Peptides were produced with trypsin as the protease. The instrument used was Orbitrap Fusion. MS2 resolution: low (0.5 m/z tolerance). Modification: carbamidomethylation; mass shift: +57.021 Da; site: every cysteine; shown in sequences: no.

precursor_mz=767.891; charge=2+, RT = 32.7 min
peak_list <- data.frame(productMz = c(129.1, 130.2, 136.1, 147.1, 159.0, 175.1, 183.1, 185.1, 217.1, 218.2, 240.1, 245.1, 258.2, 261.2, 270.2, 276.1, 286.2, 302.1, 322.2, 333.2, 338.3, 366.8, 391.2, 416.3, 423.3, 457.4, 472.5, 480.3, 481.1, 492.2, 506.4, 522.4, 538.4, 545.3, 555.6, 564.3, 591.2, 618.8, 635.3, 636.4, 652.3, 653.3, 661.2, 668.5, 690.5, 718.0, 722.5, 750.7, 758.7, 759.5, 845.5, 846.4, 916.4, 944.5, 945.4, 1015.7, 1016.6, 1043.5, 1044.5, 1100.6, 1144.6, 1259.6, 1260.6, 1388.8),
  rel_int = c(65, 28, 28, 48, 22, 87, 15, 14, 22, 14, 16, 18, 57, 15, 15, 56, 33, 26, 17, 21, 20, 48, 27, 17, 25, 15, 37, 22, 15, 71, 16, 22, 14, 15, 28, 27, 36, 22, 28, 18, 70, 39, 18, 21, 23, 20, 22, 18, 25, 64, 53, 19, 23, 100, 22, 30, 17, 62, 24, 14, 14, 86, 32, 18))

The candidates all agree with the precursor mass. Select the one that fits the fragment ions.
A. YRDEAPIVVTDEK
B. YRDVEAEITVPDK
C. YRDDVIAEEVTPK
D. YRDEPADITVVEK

Answer: A
The b and y ion matches total 19 for A, 3 for B, 3 for C and 9 for D.

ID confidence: 99%
Fragment ions:
- 147.1: y1+ +K
- 276.1: y2+ +E
- 391.2: y3+ +D
- 492.2: y4+ +T
- 591.2: y5+ +V
- 690.5: y6+ +V
- 1100.6: y10+
- 564.3: b4+
- 635.3: b5+ +A
- 366.8: b6++ +P
- 845.5: b7+ +I
- 423.3: b7++
- 944.5: b8+ +V
- 1043.5: b9+ +V
- 522.4: b9++
- 1144.6: b10+ +T
- 1259.6: b11+ +D
- 1388.8: b12+ +E
- 129.1: y1-H2O+
- 258.2: y2-H2O+
- 302.1: b2-H2O+
- 916.4: a8+
- 846.4: b7+ iso1
- 945.4: b8+ iso1
- 1044.5: b9+ iso1
- 1260.6: b11+ iso1